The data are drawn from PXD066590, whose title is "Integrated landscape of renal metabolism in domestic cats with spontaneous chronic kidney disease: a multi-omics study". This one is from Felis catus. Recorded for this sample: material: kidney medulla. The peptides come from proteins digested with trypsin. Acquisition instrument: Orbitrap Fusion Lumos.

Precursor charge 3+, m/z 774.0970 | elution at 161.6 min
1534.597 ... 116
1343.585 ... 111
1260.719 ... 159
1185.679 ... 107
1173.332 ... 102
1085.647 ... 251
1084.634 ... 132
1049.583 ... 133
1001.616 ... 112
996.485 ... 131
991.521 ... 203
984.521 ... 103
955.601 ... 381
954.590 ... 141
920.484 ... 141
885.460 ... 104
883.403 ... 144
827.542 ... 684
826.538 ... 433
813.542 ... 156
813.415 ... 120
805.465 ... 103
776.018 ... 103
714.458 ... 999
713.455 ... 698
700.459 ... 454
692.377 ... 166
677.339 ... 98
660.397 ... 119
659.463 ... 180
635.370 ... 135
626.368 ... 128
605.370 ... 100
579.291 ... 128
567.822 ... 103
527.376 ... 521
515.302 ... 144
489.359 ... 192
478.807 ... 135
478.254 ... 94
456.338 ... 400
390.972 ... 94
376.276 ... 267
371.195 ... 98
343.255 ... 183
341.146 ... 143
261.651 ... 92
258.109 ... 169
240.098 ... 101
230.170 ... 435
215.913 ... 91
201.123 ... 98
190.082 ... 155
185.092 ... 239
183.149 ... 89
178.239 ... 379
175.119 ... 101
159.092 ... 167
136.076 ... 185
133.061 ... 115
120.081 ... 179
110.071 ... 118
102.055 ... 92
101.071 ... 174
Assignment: (tmt)-ILPFLSTEQAADILMTTAR
Confidence: confident
Modified residues: a TMT 6/10/11-plex tag on the N-terminus; Share of listed intensity explained: 24%; Bonds covered: 11 of 18; Protein's organism: Felis catus
Fragment assignments:
101.071,Imm-Q
102.055,Imm-E
120.081,Imm-F
175.119,y1
230.170,intact tag
343.255,b1
456.338,b2
579.291,y5
692.377,y6
700.459,b4
805.465,y7
813.542,b5
920.484,y8
991.521,y9
1001.616,b7